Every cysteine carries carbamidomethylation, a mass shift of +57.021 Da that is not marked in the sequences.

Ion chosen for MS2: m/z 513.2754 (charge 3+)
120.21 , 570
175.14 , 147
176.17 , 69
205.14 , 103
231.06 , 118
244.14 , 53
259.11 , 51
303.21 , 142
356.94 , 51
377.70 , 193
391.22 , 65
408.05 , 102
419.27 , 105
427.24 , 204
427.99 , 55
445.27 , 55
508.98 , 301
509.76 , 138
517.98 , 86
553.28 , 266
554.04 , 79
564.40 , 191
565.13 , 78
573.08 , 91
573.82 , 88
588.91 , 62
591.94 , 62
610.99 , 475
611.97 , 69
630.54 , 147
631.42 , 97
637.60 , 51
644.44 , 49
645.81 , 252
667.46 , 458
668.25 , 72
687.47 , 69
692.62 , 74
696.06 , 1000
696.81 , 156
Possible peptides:
#1 FGLDAFRAEVEKR: 99%
Modifications: none; Elemental formula: C69H108N20O20; Calculated mass: 1536.8049 Da; Error: -0.3 ppm; Intensity explained: 55%; Bond coverage: 7 of 12; Observed mass: 1536.804 Da; Residues the ladder does not order: F6-E11
Fragment matches: immonium F 120.21; y1+ 175.14; b2+ 205.14; y2+ 303.21; y8-H2O++ 508.98; y8++ 517.98; y9++ 553.28; y10++ 610.99; y11++ 667.46; y12++ 696.06

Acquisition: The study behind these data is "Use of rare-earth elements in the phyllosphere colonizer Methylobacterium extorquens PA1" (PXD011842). Organism of origin: Methylorubrum extorquens PA1. Experimental condition: strain: PA1; material: bacterial cells. enzyme=trypsin. Spectra were acquired by HCD fragmentation; the instrument was Orbitrap Fusion. The fragment scans are low resolution (about ±0.5 m/z).